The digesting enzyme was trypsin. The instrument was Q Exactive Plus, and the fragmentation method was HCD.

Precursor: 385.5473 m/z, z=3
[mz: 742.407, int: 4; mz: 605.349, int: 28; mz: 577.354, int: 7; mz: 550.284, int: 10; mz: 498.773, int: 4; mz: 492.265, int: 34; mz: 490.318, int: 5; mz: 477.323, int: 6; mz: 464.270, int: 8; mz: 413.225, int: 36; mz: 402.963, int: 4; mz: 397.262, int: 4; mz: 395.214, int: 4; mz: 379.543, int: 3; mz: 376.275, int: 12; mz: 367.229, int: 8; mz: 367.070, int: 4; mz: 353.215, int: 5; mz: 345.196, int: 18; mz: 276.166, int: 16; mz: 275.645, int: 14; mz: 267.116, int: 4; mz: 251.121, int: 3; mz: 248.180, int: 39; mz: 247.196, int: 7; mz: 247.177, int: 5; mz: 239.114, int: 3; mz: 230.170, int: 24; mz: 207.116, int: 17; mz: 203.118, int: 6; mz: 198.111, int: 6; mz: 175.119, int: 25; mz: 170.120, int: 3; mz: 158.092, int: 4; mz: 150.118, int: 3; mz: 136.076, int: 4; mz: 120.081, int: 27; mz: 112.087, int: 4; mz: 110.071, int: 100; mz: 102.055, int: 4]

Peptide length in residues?
Length: 7 residues.

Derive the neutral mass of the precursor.
Subtract 1.00728 from the m/z and multiply the result by 3: 1153.620 Da.

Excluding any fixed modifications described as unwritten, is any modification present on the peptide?
Yes, a TMT 6/10/11-plex tag on the N-terminus.

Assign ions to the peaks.
175.119 y1 +R
276.166 y2 +T
413.225 y3 +H
207.116 y3++
550.284 y4 +H
275.645 y4++
345.196 b1 +(tmt)-D
492.265 b2 +F
605.349 b3 +L
742.407 b4 +H
158.092 y1-NH3
395.214 y3-H2O
198.111 y3-H2O++
464.270 a2
577.354 a3
379.543 parent-H2O+++
239.114 int. HT
110.071 immonium H
112.087 immonium R-NH3
120.081 immonium F
230.170 cleaved tag

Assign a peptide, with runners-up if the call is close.
(tmt)-DFLHHTR (near certain)

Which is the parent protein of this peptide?
MobA-like NTP transferase domain-containing protein (E8L03_15685, A0ABX6NL05), residues 110 to 116 (shared; other genes: 1).

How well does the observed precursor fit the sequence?
With a calculated m/z of 385.5471, the error comes to +0.5 ppm.

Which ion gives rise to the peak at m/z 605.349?
The peak at m/z 605.349 is assigned to b3, which represents the first 3 residues (DFL), charge 1+.

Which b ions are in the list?
b1, b2, b3 and b4.